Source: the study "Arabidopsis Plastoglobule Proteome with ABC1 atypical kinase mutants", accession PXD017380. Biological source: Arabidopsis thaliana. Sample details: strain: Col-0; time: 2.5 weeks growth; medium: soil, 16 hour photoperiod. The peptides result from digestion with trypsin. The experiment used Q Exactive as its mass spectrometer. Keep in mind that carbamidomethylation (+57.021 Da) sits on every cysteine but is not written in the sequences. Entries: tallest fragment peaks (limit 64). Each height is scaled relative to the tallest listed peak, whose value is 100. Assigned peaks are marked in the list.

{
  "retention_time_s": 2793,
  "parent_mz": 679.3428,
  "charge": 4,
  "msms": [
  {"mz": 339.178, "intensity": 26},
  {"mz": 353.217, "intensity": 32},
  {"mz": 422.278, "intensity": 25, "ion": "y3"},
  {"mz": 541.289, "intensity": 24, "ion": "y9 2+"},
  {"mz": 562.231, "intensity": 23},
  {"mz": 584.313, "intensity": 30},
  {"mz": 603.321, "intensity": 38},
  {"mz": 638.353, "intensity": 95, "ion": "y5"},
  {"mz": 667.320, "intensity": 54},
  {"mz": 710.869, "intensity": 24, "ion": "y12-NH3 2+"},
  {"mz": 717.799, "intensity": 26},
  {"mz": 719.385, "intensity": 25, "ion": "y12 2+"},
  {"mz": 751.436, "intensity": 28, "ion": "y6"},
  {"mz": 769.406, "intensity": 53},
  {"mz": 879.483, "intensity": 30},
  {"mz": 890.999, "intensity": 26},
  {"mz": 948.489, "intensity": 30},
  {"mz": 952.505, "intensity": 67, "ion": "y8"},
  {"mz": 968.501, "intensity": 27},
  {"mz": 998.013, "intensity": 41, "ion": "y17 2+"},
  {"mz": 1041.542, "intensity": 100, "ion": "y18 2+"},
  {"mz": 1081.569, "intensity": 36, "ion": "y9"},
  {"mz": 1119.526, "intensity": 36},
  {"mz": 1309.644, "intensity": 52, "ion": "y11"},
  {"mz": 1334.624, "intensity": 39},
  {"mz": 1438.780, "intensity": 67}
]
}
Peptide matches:
1. ENLEFSTDELVKEVENSISEFKK	90%
Monoisotopic mass: 2713.3334 Da; Precursor mass error: +3.2 ppm; Matched intensity: 49%; Bonds covered: 9 of 22; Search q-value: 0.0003; Observed mass: 2713.342 Da